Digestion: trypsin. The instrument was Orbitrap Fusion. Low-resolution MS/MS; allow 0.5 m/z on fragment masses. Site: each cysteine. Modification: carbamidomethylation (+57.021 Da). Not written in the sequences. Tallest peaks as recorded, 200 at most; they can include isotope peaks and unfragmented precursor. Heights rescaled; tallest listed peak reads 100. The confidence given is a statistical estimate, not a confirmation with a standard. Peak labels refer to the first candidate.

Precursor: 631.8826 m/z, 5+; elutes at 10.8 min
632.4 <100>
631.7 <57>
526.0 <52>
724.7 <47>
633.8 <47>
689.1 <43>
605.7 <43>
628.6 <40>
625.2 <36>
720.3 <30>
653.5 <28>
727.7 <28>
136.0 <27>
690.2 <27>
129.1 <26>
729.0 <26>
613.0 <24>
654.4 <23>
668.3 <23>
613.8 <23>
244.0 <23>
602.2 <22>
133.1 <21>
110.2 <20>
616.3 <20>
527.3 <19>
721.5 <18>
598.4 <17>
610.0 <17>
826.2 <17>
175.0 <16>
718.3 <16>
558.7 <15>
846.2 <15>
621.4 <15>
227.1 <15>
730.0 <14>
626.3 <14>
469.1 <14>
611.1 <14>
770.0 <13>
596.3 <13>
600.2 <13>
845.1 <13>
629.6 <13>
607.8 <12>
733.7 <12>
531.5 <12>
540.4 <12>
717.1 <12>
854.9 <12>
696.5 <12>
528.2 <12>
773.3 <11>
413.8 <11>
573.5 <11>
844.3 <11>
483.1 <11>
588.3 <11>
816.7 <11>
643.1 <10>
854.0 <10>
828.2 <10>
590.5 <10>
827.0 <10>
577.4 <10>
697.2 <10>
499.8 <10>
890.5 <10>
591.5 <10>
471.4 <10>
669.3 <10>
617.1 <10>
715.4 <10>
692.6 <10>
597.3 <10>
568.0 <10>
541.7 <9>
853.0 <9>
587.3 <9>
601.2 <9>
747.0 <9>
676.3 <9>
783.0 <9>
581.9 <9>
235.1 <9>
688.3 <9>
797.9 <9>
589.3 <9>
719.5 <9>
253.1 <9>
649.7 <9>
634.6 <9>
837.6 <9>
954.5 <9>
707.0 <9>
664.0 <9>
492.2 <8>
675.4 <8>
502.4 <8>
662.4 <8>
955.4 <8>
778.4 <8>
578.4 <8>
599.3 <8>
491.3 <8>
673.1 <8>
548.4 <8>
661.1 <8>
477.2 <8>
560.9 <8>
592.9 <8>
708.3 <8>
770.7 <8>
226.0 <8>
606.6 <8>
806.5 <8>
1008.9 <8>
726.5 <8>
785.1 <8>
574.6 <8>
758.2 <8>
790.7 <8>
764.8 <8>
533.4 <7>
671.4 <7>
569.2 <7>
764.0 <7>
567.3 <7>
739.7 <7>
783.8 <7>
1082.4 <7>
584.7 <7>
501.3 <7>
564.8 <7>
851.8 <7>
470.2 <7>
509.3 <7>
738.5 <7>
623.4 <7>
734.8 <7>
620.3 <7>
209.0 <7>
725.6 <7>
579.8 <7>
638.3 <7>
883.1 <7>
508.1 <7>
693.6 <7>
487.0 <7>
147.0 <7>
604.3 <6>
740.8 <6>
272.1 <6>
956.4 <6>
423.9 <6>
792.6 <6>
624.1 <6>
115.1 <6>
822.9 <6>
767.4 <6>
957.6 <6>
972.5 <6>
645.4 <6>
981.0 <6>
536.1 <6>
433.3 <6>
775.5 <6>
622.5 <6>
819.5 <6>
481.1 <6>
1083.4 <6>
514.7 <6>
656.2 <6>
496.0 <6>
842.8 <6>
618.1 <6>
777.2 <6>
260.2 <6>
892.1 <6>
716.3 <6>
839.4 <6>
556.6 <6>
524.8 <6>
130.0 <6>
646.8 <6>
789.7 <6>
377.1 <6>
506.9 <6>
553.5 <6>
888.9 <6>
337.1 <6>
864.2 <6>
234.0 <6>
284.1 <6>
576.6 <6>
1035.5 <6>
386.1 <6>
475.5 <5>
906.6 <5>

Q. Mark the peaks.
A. imm. H at 110.2, imm. Y at 136.0, y1 at 175.0, b2 at 244.0, y3 at 469.1, b4 at 487.0, y4 at 526.0, y9++ at 598.4, b5 at 624.1, y5 at 689.1, y11++ at 727.7, y6 at 826.2, y14++ at 888.9, y8 at 1082.4, y8 13C at 1083.4

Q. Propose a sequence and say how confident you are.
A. DQQDHPQHQQHANHMQIQQHYGYMR
Chance of being right: 99%

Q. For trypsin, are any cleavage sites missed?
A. Missed sites: 0.

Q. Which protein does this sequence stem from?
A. Max-binding protein MNT (Mnt, M9NGP0, Drosophila melanogaster), residues 361 to 385.

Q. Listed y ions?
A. y1, y3, y4, y5, y6, y8, y9, y11 and y14.